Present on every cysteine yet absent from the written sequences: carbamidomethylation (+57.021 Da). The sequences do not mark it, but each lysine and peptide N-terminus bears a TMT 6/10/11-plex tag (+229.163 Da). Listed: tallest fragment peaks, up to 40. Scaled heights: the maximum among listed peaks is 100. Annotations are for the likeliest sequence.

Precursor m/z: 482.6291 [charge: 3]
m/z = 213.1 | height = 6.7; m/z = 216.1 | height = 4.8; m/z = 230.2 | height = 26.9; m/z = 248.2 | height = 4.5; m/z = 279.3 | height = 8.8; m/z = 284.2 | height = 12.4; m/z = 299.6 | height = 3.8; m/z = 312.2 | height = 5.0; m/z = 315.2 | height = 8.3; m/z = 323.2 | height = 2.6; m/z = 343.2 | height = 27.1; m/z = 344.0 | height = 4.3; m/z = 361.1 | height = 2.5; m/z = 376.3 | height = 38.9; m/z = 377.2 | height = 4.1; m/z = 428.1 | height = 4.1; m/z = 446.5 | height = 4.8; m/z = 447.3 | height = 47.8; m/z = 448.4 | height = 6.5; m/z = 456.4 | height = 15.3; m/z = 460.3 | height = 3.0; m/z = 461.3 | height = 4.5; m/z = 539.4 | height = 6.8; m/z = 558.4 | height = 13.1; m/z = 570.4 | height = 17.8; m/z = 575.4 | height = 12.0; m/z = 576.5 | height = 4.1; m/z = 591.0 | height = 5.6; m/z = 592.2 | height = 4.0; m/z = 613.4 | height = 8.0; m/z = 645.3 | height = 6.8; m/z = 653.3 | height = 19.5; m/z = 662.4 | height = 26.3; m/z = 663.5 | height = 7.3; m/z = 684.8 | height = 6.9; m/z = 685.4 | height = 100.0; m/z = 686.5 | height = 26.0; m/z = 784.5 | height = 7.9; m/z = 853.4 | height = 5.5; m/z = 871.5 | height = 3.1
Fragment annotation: 315.2 -> a1, 343.2 -> b1 or b4 2+, 376.3 -> y1, 377.2 -> y1 M+1, 447.3 -> y2, 448.4 -> y2 M+1, 456.4 -> b2, 558.4 -> y3-NH3, 570.4 -> b3, 575.4 -> y3, 576.5 -> y3 M+1, 662.4 -> y4, 663.5 -> y4 M+1, 685.4 -> b4, 686.5 -> b4 M+1, 784.5 -> b5, 871.5 -> b6
Top hit: ILNDVSQAK [99%]
Monoisotopic mass: 1444.8655 Da; Mass error: -0.0 ppm; Matched intensity: 69%; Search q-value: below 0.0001; Source protein: Peroxisomal carnitine O-octanoyltransferase (Crot, Q9DC50); Protein's organism: Mus musculus; Residues whose order the peaks leave open: I1-L2

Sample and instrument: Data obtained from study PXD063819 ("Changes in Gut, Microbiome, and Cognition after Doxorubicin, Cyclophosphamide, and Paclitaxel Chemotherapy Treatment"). Species: Mus musculus. Mice were treated with chemotherapy (doxorubicin, cyclophosphamide and paclitaxel) to relate intestinal inflammation, gut microbiome changes and cognitive changes. Proteins were quantified in one TMT multiplex combining treated and control samples, split into basic-pH super-fractions. Protein digestion was performed with trypsin. What were the spectra measured on? Orbitrap Eclipse. Low-resolution MS/MS; allow 0.5 m/z on fragment masses.